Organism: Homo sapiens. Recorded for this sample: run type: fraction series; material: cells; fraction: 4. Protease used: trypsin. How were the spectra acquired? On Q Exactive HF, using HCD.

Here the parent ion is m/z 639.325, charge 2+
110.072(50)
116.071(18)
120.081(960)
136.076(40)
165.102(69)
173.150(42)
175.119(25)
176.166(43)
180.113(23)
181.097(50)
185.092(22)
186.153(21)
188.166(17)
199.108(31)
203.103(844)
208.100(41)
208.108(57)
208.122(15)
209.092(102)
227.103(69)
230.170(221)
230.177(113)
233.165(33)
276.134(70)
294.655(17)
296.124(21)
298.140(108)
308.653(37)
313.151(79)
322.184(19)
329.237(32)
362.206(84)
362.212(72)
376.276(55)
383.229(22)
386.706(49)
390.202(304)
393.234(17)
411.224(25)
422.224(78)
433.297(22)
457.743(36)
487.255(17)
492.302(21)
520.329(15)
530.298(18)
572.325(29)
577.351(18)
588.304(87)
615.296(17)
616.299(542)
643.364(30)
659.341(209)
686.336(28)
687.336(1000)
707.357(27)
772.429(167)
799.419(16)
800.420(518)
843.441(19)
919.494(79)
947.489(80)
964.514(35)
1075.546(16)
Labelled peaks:
- 203.103: y2 +PS
- 390.202: b1 +(tmt)-C(cam)
- 487.255: b2 +P
- 616.299: b3 +E
- 687.336: b4 +A
- 800.420: b5 +L
- 947.489: b6 +F
- 1075.546: b7 +Q
- 185.092: y2-18
- 313.151: y3-18
- 362.206: a1
- 588.304: a3
- 659.341: a4
- 772.429: a5
- 919.494: a6
- 199.108: int(PE-28)
- 209.092: int(PE-18)
- 227.103: int(PE)
- 276.134: int(FQ)
- 298.140: int(PEA)
- 411.224: int(PEAL)
- 120.081: imm. F
- 230.170: intact tag
Likeliest peptide: (tmt)-C(cam)PEALFQPS
Match confidence: medium, 75%
Alternatives: (tmt)-C(cam)PEAIFQPS - very low, 25%